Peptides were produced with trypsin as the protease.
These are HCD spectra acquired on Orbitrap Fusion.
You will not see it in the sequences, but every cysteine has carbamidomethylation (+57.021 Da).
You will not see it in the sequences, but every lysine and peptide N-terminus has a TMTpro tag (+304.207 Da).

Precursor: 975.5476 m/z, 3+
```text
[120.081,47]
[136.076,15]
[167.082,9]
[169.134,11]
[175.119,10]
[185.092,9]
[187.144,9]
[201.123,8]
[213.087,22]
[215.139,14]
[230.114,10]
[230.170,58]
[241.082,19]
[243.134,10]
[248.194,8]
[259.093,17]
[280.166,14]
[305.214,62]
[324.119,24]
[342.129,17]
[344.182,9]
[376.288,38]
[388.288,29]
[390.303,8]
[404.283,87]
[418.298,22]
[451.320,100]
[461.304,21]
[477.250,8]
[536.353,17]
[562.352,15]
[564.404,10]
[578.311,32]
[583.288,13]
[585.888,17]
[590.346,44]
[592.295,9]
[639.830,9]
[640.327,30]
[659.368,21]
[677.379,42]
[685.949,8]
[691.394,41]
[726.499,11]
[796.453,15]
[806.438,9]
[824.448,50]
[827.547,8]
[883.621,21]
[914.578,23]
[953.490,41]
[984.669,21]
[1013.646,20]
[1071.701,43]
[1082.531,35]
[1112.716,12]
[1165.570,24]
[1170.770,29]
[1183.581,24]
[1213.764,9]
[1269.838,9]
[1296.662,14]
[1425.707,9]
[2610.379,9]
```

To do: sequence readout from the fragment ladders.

Precursor at m/z 975.5476 and 3+, hence neutral mass 2923.621 Da.

The y ladder begins at 19.018 (water plus a proton) and is read from the C-terminus:
y1 451.320: +432.302 = K(+304.21)
y2 883.621: +432.301 = K(+304.21)
y3 984.669: +101.048 = T
y4 1071.701: +87.032 = S
y5 1170.770: +99.069 = V
y6 1269.838: +99.068 = V
Intact peptide (MH+) less the final y ion: 1654.79 = residues left unassigned

We read the b series from the N-terminus, starting from a proton (1.007):
b1 404.283: +403.276 = V with the terminal +304.21
b2 461.304: +57.021 = G
b3 590.346: +129.042 = E
b4 677.379: +87.033 = S
b5 824.448: +147.069 = F
b6 953.490: +129.042 = E
b7 1082.531: +129.041 = E
b8 1183.581: +101.050 = T
b9 1296.662: +113.081 = L/I
b10 1425.707: +129.045 = E

Given the precursor mass, the b ion at 1425.707 and the y ion at 1269.838 break bonds that are 230.09 apart: tentatively E + T, or M + V, order unknown

Combined: VGESFEETLE<gap 230.09>VVSTKK. These steps give only the mass of each gap. Leu and Ile weigh the same, so both are written L.

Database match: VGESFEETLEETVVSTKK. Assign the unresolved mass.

ET accounts for the 230.09 gap (calc. 230.090).
The peptide's calculated mass is 2923.621 Da.

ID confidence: 0.99
Peak assignments: 451.320 [y1]; 404.283 [b1]; 305.214 [whole tag]; 824.448 [b5]; 120.081 [immonium F]; 590.346 [b3]; 1071.701 [y4]; 677.379 [b4]; 953.490 [b6]; 376.288 [a1]; 1082.531 [b7]; 1170.770 [y5]; 1165.570 [b8-H2O]; 1183.581 [b8]; 461.304 [b2]; 883.621 [y2]; 984.669 [y3]; 659.368 [b4-H2O]; 241.082 [internal EE-H2O]; 259.093 [internal EE]; 536.353 [y4++]; 585.888 [y5++]; 796.453 [a5]; 562.352 [a3]; 1296.662 [b9]; 215.139 [internal TL]; 243.134 [internal LE]; 806.438 [b5-H2O]; 187.144 [internal TL-CO]; 344.182 [internal ETL]; 1269.838 [y6]; 1425.707 [b10]; 201.123 [internal TV]; 685.949 [y7++]